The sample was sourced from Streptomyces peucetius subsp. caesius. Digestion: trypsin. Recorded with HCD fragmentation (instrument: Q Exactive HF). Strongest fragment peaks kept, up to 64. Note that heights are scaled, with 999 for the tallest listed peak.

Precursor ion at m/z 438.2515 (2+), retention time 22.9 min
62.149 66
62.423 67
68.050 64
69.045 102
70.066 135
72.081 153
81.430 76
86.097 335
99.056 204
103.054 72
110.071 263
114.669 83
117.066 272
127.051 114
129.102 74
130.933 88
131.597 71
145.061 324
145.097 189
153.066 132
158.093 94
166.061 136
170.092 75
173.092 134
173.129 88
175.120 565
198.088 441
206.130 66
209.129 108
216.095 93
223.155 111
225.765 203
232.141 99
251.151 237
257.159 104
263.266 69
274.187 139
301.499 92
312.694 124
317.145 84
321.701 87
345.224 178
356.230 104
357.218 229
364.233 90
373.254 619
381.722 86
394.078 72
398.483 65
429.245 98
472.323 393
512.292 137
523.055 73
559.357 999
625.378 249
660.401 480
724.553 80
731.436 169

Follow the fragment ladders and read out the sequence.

Since the precursor at m/z 438.2515 has charge 2+, its neutral mass is 874.488 Da.

y series | from C-terminus | start H2O + H+ (19.018):
y1 175.120: +156.102 = R
y2 274.187: +99.067 = V
y3 373.254: +99.067 = V
y4 472.323: +99.069 = V
y5 559.357: +87.034 = S
y6 660.401: +101.044 = T
y7 731.436: +71.035 = A
Gap between the last y ion and the whole peptide (MH+): 144.06 = a mass that would fit G + S

The b ions, taken from the N-terminus, build up from a proton (1.007):
b2 145.061: +144.054 = a mass that would fit G + S
b3 216.095: +71.034 = A
b4 317.145: +101.050 = T

Partial sequence: <144.054>ATSVVVR.

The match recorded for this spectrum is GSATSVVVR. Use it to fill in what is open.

144.054 Da is GS, whose residues add up to 144.053.
Total: 874.487 Da calculated, 874.488 Da from the precursor.

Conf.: 0.99
Annotated peaks:
| m/z | ion |
|---|---|
| 175.120 | y1+ |
| 274.187 | y2+ |
| 373.254 | y3+ |
| 472.323 | y4+ |
| 559.357 | y5+ |
| 660.401 | y6+ |
| 731.436 | y7+ |
| 145.061 | b2+ |
| 216.095 | b3+ |
| 317.145 | b4+ |
| 158.093 | y1-NH3+ |
| 257.159 | y2-NH3+ |
| 356.230 | y3-NH3+ |
| 321.701 | y6-H2O++ |
| 357.218 | y7-H2O++ |
| 127.051 | b2-H2O+ |
| 198.088 | b3-H2O+ |
| 117.066 | a2+ |
| 429.245 | p-H2O++ |
| 145.097 | int AT-CO |
| 173.092 | int AT |
| 72.081 | imm(V) |